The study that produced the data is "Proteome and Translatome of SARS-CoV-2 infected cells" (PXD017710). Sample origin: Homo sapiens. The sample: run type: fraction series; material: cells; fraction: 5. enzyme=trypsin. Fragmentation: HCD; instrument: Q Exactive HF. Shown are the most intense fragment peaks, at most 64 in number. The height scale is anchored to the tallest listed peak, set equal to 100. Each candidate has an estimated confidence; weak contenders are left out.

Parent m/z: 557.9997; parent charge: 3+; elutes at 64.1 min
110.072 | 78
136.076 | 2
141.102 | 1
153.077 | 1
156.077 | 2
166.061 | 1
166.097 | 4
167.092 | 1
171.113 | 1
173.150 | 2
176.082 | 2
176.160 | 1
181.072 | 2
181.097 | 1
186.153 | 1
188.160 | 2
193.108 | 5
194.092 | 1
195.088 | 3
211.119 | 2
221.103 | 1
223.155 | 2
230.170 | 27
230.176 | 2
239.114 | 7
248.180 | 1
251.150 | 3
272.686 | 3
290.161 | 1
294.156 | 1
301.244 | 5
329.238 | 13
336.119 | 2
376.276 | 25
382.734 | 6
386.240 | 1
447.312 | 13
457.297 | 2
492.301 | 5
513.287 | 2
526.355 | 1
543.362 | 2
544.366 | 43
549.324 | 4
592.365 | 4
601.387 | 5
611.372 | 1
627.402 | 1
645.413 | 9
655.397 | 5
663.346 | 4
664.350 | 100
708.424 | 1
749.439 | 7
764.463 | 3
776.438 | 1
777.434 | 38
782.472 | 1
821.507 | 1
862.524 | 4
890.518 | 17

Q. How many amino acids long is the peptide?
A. Residues: 11.

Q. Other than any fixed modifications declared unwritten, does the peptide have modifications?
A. Yes, the following: a TMT 6/10/11-plex tag on the N-terminus and a TMT 6/10/11-plex tag on K11.

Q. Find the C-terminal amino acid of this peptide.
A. Lysine [K].

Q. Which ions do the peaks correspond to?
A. y1 376.276; y2 447.312; y3 544.366; y3++ 272.686; y4 645.413; y5 782.472; b1 329.238; b2 492.301; b3 549.324; b4 664.350; b5 777.434; b6 890.518; y3-H2O 526.355; y4-H2O 627.402; y5-H2O 764.463; y5-H2O++ 382.734; a1 301.244; a5 749.439; a6 862.524; internal HT-CO 211.119; internal HT-H2O 221.103; internal IH-CO 223.155; internal HT 239.114; internal IH 251.150; internal YGD 336.119; H immonium 110.072; Y immonium 136.076; tag ion 230.170

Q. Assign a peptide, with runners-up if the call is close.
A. [+229.1629]-VYGDIIHTPAK[+229.1629] (near certain, 99%)

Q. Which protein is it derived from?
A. Succinate-semialdehyde dehydrogenase, mitochondrial (ALDH5A1, P51649), residues 174 to 184.